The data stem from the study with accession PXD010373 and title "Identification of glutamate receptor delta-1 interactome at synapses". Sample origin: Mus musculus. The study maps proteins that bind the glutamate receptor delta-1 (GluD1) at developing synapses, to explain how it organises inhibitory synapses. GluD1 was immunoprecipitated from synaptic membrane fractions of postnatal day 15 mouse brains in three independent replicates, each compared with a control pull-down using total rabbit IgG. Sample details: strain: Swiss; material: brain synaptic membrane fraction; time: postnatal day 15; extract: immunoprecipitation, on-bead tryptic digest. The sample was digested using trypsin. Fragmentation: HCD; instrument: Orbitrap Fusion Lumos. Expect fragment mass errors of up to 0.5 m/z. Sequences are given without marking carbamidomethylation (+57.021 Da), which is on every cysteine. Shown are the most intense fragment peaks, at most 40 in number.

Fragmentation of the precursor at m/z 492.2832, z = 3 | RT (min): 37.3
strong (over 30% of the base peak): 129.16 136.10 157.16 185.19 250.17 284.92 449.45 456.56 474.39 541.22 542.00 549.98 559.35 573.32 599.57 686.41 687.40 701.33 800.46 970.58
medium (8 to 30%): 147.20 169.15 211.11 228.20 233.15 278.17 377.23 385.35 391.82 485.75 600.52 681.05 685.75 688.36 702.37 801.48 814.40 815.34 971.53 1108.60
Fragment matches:
147.20: y1 +K
474.39: y4 +QAK
573.32: y5 +V
686.41: y6 +L
800.46: y7 +N
970.58: y9 +GI
485.75: y9++
549.98: y10++ +Q
599.57: y11++ +V
681.05: y12++ +Y
278.17: b2 +NY
377.23: b3 +V
129.16: y1-H2O
250.17: a2
136.10: imm. Y
801.48: y7 M+1
971.53: y9 M+1
Interpretation: NYVQGINLVQAKK
Confidence: 99%
Alternative assignments: nothing close
Modifications: none; Chemical formula: C66H111N19O19; Calculated mass: 1473.8304 Da; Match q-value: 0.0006; From protein: Large ribosomal subunit protein bL12m (Mrpl12, Q9DB15); Protein's organism: Mus musculus; Measured neutral mass: 1473.828 Da